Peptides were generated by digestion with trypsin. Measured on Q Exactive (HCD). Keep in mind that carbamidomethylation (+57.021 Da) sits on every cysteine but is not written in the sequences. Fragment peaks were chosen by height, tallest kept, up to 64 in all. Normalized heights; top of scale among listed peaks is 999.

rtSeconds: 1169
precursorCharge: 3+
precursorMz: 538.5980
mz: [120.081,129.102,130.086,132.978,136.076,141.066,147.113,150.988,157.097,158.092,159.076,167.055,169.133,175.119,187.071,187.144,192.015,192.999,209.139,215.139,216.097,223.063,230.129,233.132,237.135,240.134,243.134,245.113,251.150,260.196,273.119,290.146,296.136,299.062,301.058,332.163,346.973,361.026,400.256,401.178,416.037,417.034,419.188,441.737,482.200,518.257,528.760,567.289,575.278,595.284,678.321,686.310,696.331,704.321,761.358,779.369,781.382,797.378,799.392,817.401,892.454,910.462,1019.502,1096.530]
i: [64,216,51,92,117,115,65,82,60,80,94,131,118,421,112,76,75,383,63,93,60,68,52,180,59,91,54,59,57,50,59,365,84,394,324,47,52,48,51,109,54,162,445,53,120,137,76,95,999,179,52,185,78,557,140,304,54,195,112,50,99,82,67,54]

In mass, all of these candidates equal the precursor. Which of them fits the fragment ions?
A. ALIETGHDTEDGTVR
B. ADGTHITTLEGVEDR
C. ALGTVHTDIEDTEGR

ADGTHITTLEGVEDR, candidate B.

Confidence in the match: high, 99%
Marked peaks:
internal-GV-CO: 129.102
internal-GV: 157.097
y1-NH3: 158.092
a2: 159.076
y1: 175.119
b2: 187.071
internal-IT-CO: 187.144
internal-IT: 215.139
a3: 216.097
internal-LE: 243.134
internal-HI: 251.150
y2-NH3: 273.119
y2: 290.146
internal-GTH: 296.136
y3-H2O: 401.178
y3: 419.188
b5: 482.200
y4: 518.257
a6: 567.289
y5: 575.278
b6: 595.284
b7-H2O: 678.321
y6-H2O: 686.310
b7: 696.331
y6: 704.321
b8-H2O: 779.369
b8: 797.378
y7-H2O: 799.392
y7: 817.401
b9-H2O: 892.454
b9: 910.462
y9: 1019.502
b11: 1096.530